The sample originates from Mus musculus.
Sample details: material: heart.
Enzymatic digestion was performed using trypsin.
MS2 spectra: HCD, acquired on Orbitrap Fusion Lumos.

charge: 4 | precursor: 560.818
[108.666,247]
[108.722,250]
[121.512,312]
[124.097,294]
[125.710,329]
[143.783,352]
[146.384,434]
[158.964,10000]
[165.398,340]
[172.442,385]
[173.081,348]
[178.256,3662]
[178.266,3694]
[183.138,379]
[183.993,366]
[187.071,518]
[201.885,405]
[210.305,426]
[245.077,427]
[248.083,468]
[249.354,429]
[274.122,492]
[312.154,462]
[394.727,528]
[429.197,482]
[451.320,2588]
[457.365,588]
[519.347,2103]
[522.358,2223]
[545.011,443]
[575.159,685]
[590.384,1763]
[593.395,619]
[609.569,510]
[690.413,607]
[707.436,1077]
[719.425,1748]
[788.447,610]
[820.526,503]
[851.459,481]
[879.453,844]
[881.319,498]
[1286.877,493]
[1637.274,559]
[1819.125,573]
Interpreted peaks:
- y1, 451.320
- y2, 522.358
- y3, 593.395
- y4, 707.436
- y5, 820.526
- b2, 519.347
- b3, 590.384
- b4, 719.425
- b5, 879.453
- y4-17, 690.413
- a5, 851.459
- int LADE, 429.197
Assignment: (+304.21)-TIAEC(+57.02)LADELINAAK(+304.21)
Confidence: 99%
Other candidates: none in contention
Modifications: a TMTpro tag on the N-terminus, carbamidomethylation on C5 and a TMTpro tag on K15 | Chemical formula: C85[13C]14H168N20[15N]4O31S | Calculated mass: 2239.2379 Da | Bonds covered: 9 of 14